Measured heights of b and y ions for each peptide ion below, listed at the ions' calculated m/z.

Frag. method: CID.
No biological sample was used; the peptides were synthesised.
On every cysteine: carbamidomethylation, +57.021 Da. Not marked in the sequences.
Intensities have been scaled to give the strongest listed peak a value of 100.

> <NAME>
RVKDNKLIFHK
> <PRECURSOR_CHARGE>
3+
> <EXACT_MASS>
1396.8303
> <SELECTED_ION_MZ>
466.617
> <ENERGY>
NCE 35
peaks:
(147.113,4.3) y1
(216.124,0.3) y3^2
(250.153,0.7) b4^2
(256.177,1.3) b2
(284.172,2.7) y2
(307.174,0.8) b5^2
(329.208,1.2) y5^2
(371.222,50.1) b6^2
(384.272,6.5) b3
(393.255,2.4) y6^2
(427.764,34.1) b7^2
(431.240,9.2) y3
(450.277,94.5) y7^2
(484.306,17.1) b8^2
(499.299,79.0) b4
(507.790,0.9) y8^2
(544.324,18.5) y4
(557.840,8.2) b9^2
(613.342,8.3) b5
(621.372,1.1) y10^2
(626.370,100.0) b10^2
(657.408,23.1) y5
(741.437,1.7) b6
(785.503,2.4) y6
(854.521,0.3) b7
(967.605,1.2) b8
(1014.573,0.1) y8
(1114.673,0.8) b9

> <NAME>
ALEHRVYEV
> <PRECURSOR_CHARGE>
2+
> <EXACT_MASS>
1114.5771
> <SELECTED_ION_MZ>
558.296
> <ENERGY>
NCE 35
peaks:
(185.128,3.7) b2
(226.119,0.1) b4^2
(247.129,1.8) y2
(304.169,0.8) b5^2
(314.171,1.2) b3
(353.703,4.2) b6^2
(401.714,9.9) y6^2
(410.192,3.2) y3
(435.235,16.0) b7^2
(451.230,3.7) b4
(466.235,14.1) y7^2
(499.756,100.0) b8^2
(522.777,8.8) y8^2
(607.331,6.5) b5
(665.362,10.2) y5
(706.399,13.9) b6
(802.421,17.7) y6
(869.463,13.2) b7
(931.463,12.5) y7
(998.505,2.8) b8
(1044.547,0.1) y8

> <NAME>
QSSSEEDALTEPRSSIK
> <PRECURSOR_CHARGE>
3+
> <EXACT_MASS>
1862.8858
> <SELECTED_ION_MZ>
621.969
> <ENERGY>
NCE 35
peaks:
(216.098,2.3) b2
(260.197,0.8) y2
(303.130,1.7) b3
(344.211,14.6) y6^2
(347.229,1.4) y3
(390.162,2.4) b4
(408.732,10.6) y7^2
(434.261,3.8) y4
(459.256,16.5) y8^2
(515.798,30.4) y9^2
(519.205,2.5) b5
(551.317,44.2) y10^2
(590.362,23.1) y5
(608.830,53.6) y11^2
(648.247,4.1) b6
(673.352,100.0) y12^2
(687.415,12.5) y6
(715.823,4.8) b13^2
(737.873,44.1) y13^2
(759.339,4.4) b14^2
(763.274,7.2) b7
(781.389,20.9) y14^2
(802.855,1.7) b15^2
(816.457,14.1) y7
(824.905,28.6) y15^2
(834.311,2.6) b8
(859.397,8.3) b16^2
(868.421,10.2) y16^2
(917.505,6.5) y8
(947.395,0.8) b9
(1030.589,1.6) y9
(1101.626,0.1) y10
(1177.485,0.2) b11
(1216.653,0.2) y11
(1345.696,0.4) y12

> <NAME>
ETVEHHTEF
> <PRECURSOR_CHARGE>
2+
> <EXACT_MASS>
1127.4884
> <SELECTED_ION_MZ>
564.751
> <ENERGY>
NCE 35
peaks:
(166.086,7.0) y1
(231.098,9.4) b2
(267.121,0.7) y4^2
(295.129,5.0) y2
(330.166,0.5) b3
(335.651,0.6) y5^2
(367.167,2.4) b6^2
(396.177,3.8) y3
(400.172,7.5) y6^2
(417.691,7.1) b7^2
(449.706,20.1) y7^2
(459.209,8.9) b4
(482.212,100.0) b8^2
(500.230,14.2) y8^2
(533.235,82.2) y4
(596.267,2.3) b5
(670.294,8.1) y5
(733.326,7.0) b6
(799.337,7.5) y6
(834.374,6.8) b7
(898.405,6.2) y7
(963.417,8.5) b8
(999.453,0.2) y8

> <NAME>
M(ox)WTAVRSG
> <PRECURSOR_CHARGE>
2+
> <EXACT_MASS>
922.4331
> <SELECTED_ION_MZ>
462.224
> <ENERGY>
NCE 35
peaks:
(163.071,2.1) y2
(209.624,0.2) y4^2
(245.143,0.2) y5^2
(319.172,29.4) y3
(334.122,71.8) b2
(381.192,14.0) b6^2
(388.706,1.6) y7^2
(418.241,21.0) y4
(424.708,7.1) b7^2
(435.170,17.1) b3
(489.278,48.2) y5
(506.207,5.6) b4
(590.326,100.0) y6
(605.275,10.3) b5
(761.376,4.3) b6
(776.405,7.0) y7

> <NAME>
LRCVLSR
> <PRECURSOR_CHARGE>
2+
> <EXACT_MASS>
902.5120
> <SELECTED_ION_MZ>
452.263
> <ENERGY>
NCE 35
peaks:
(175.119,27.5) y1
(262.151,12.3) y2
(265.149,0.4) b4^2
(270.192,14.0) b2
(317.671,1.6) y5^2
(321.691,0.8) b5^2
(365.207,2.1) b6^2
(375.235,18.5) y3
(395.721,15.0) y6^2
(430.223,14.3) b3
(474.303,20.7) y4
(529.292,16.8) b4
(634.334,100.0) y5
(642.376,51.3) b5
(729.408,40.1) b6
(790.435,0.6) y6

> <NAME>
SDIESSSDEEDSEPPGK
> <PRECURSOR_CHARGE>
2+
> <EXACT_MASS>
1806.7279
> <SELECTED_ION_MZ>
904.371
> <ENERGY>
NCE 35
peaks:
(301.187,5.7) y3
(316.150,0.5) b3
(398.240,86.1) y4
(429.696,0.1) y8^2
(445.193,5.2) b4
(527.282,2.6) y5
(532.225,2.3) b5
(551.730,0.6) y10^2
(595.246,0.4) y11^2
(614.314,4.3) y6
(619.257,2.3) b6
(682.278,2.5) y13^2
(706.289,2.4) b7
(729.341,10.9) y7
(746.800,6.1) y14^2
(803.342,7.9) y15^2
(821.316,4.2) b8
(858.384,10.1) y8
(860.855,4.1) y16^2
(950.359,5.4) b9
(987.427,5.3) y9
(1079.401,6.9) b10
(1102.453,12.0) y10
(1189.485,13.9) y11
(1194.428,6.9) b11
(1276.518,12.2) y12
(1281.460,6.4) b12
(1363.550,17.2) y13
(1410.503,100.0) b13
(1492.592,2.5) y14
(1507.555,3.3) b14
(1604.608,1.1) b15
(1605.676,0.5) y15
(1661.630,1.5) b16

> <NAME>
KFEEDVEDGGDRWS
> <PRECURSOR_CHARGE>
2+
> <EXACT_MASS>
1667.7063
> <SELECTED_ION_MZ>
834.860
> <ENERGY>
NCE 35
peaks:
(276.171,2.5) b2
(292.129,0.4) y2
(405.213,3.6) b3
(439.201,0.2) b7^2
(448.230,18.5) y3
(534.256,4.6) b4
(563.257,3.2) y4
(568.236,0.2) y10^2
(611.249,0.4) b11^2
(620.279,6.7) y5
(649.283,24.2) b5
(677.300,100.0) y6
(689.299,15.2) b12^2
(697.279,0.3) y12^2
(748.351,14.1) b6
(770.813,5.0) y13^2
(782.339,26.1) b13^2
(792.327,30.1) y7
(877.394,10.9) b7
(921.370,36.7) y8
(992.421,64.3) b8
(1020.438,50.0) y9
(1049.442,3.7) b9
(1106.464,1.8) b10
(1135.465,27.7) y10
(1221.491,18.1) b11
(1264.508,22.2) y11
(1377.592,1.7) b12
(1393.550,23.1) y12
(1540.619,26.9) y13
(1563.671,0.2) b13

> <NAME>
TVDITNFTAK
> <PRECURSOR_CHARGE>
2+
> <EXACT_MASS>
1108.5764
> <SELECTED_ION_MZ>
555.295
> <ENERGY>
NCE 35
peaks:
(201.123,16.0) b2
(218.150,0.9) y2
(316.150,10.0) b3
(319.198,2.5) y3
(397.724,0.1) y7^2
(429.234,5.7) b4
(455.237,1.1) y8^2
(466.266,2.2) y4
(504.772,1.2) y9^2
(530.282,2.3) b5
(580.309,6.8) y5
(644.325,0.6) b6
(681.357,26.5) y6
(791.393,1.0) b7
(794.441,9.5) y7
(892.441,1.6) b8
(909.468,100.0) y8
(963.478,0.6) b9
(1008.536,0.1) y9

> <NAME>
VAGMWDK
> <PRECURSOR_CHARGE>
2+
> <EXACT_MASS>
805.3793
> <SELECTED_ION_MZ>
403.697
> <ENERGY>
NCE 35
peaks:
(147.113,1.4) y1
(171.113,24.5) b2
(228.134,1.6) b3
(262.140,0.8) y2
(290.133,0.1) y4^2
(318.644,0.5) y5^2
(354.163,1.5) y6^2
(359.175,2.5) b4
(448.219,5.3) y3
(545.254,2.3) b5
(579.260,2.2) y4
(636.281,100.0) y5
(660.281,2.1) b6
(707.318,22.9) y6